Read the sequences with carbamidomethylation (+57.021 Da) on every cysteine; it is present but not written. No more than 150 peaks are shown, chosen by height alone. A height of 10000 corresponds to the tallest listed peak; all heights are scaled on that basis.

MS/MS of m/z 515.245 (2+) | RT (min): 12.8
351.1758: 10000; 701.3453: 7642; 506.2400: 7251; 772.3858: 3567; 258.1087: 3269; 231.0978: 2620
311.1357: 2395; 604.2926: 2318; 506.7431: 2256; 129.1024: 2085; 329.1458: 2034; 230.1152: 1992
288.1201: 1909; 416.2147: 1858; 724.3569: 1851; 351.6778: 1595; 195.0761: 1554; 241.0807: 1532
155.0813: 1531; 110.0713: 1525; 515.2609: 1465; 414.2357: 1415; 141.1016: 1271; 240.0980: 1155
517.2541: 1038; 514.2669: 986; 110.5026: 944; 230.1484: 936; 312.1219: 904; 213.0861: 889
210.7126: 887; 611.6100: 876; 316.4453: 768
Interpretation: QEAPSTKGPD 99%
Modified residues: none
Molecular formula: C42H68N12O18
Theoretical neutral mass: 1028.4775 Da
Bonds covered: 7 of 9
Protein match: Neural cell adhesion molecule 1 (Ncam1, P13595)
Protein positions: 975-984
Organism: Mus musculus
Observed mass: 1028.475 Da
Termini: one end was not made by the enzyme
Residues whose order the peaks leave open: Q1-E2, P9-D10
Peak assignments: 155.0813: int(GP) | 213.0861: y2-H2O | 230.1152: a2 | 230.1484: int(TK) | 231.0978: y2 | 240.0980: b2-H2O | 241.0807: b2-NH3 | 258.1087: b2 | 288.1201: y3 | 311.1357: b3-H2O | 312.1219: b3-NH3 | 329.1458: b3 | 351.1758: y7^2+ | 351.6778: y7^2+ isotope | 414.2357: int(PSTK) | 416.2147: y4 | 506.2400: prec-H2O^2+ | 506.7431: prec-H2O^2+ isotope | 517.2541: y5 | 604.2926: y6 | 701.3453: y7 | 724.3569: b7-H2O | 772.3858: y8

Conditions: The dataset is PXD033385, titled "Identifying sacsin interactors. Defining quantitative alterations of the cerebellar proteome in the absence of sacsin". The study's record names Homo sapiens and Mus musculus. Recorded for this sample: strain: C57BL/6; material: cerebellum; genotype: wild type; extract: whole tissue lysate (8 M urea); method: Orbitrap Exploris 480. The peptides come from proteins digested with trypsin. Fragmentation method: HCD.